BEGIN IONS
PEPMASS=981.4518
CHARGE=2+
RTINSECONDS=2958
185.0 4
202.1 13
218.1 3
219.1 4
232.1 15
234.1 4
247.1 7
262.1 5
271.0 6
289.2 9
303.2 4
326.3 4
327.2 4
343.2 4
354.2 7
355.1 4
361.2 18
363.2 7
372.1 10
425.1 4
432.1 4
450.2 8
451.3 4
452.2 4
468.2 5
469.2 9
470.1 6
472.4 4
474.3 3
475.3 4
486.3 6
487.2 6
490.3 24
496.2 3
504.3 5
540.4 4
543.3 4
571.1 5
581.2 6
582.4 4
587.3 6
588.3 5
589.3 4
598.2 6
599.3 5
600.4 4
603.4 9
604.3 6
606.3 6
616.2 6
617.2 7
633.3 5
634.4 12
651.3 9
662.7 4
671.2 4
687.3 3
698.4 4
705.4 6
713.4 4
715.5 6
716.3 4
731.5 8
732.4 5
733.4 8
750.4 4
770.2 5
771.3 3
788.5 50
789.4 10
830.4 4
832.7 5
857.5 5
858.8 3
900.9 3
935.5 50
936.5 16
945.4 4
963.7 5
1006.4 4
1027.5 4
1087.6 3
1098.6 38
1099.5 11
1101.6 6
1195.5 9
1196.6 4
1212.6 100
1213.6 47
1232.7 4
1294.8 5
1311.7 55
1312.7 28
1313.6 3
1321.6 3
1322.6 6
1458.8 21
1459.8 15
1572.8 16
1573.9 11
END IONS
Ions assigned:
* 185.0 = b2-NH3
* 202.1 = b2
* 232.1 = y2
* 289.2 = b3
* 343.2 = y3-H2O
* 361.2 = y3
* 372.1 = b4-H2O
* 486.3 = b5-H2O
* 487.2 = b5-NH3
* 490.3 = y4
* 504.3 = b5
* 603.4 = y5
* 633.3 = b6-H2O
* 634.4 = b6-NH3
* 651.3 = b6
* 713.4 = y6-H2O
* 731.5 = y6
* 733.4 = b7-NH3
* 750.4 = b7
* 788.5 = y7
* 789.4 = y7 iso1
* 935.5 = y8
* 936.5 = y8 iso1
* 1027.5 = b9
* 1098.6 = y9
* 1099.5 = y9 iso1
* 1195.5 = y10-NH3
* 1196.6 = y10-NH3 iso1
* 1212.6 = y10
* 1213.6 = y10 iso1
* 1311.7 = y11
* 1312.7 = y11 iso1
* 1458.8 = y12
* 1459.8 = y12 iso1
* 1572.8 = y13
* 1573.9 = y13 iso1
Leading candidate: SNSTNFVNYFGQIEEGR (confidence 0.99)
Modified residues: none
Monoisotopic mass: 1960.8915 Da
Precursor mass error: -1.3 ppm
Cleavages seen: 14 of 16
Protein match: Basic membrane lipoprotein (Ccel_1406, B8I1G2)
Protein's organism: Ruminiclostridium cellulolyticum
Measured neutral mass: 1960.889 Da
Residues whose order the peaks leave open: S1-N2, G16-R17

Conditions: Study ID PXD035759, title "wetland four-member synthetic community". Digest: trypsin. Note that the data were acquired on LTQ Orbitrap Elite with HCD fragmentation. MS2 resolution: low (0.5 m/z tolerance).